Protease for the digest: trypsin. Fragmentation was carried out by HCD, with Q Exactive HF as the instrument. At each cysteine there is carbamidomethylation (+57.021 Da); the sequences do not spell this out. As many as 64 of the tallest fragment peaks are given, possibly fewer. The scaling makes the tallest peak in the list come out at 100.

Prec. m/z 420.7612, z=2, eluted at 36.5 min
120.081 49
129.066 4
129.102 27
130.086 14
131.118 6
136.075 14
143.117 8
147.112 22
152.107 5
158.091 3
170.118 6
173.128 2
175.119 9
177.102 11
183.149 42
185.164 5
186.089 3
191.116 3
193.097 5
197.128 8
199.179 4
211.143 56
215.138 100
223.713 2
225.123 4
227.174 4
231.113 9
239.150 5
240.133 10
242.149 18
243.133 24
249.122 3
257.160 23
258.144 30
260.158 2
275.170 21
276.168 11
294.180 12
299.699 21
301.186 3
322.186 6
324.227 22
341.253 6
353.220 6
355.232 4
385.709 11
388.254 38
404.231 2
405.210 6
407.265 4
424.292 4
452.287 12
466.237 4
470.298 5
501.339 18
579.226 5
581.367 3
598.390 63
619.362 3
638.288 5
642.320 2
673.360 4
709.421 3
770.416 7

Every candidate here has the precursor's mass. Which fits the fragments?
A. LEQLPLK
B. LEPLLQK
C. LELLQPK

B

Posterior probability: 0.99
Peak identities: 147.112 (y1); 275.170 (y2); 388.254 (y3); 501.339 (y4); 598.390 (y5); 299.699 (y5++); 243.133 (b2); 129.102 (y1-H2O); 130.086 (y1-NH3); 257.160 (y2-H2O); 258.144 (y2-NH3); 581.367 (y5-NH3); 709.421 (y6-H2O); 225.123 (b2-H2O); 215.138 (a2); 183.149 (internal PL-CO); 199.179 (internal LL-CO); 211.143 (internal PL); 227.174 (internal LL); 242.149 (internal LQ); 324.227 (internal PLL); 355.232 (internal LLQ); 452.287 (internal PLLQ)